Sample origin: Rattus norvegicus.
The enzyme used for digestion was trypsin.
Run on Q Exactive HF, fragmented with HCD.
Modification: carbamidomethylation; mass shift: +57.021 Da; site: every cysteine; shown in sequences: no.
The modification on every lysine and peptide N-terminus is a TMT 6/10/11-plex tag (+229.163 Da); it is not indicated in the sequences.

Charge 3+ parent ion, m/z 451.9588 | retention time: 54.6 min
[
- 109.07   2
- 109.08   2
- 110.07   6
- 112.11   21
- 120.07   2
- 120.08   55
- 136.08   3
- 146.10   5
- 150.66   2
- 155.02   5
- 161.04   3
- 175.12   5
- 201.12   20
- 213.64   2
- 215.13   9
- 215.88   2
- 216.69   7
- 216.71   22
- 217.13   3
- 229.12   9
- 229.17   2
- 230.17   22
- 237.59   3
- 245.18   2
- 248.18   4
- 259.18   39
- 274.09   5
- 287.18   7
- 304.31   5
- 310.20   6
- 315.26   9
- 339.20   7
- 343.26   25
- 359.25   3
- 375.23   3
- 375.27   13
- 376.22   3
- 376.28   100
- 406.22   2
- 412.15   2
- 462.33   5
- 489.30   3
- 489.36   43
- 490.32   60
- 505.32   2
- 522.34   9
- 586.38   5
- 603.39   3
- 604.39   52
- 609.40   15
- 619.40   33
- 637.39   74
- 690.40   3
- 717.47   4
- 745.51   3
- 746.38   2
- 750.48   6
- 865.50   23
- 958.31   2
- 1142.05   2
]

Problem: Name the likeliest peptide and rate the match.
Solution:
* LFFLDLK, probability 0.99

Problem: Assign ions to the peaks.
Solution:
- 120.08: Imm-F
- 201.12: internal LD-CO
- 229.12: internal LD
- 230.17: tag ion
- 245.18: y2^2
- 315.26: a1
- 343.26: b1
- 359.25: y1-NH3
- 376.28: y1
- 462.33: a2
- 489.36: y2
- 490.32: b2
- 586.38: y3-H2O
- 604.39: y3
- 609.40: a3
- 637.39: b3
- 717.47: y4
- 750.48: b4
- 865.50: b5

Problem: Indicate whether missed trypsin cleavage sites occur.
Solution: Missed sites: 0.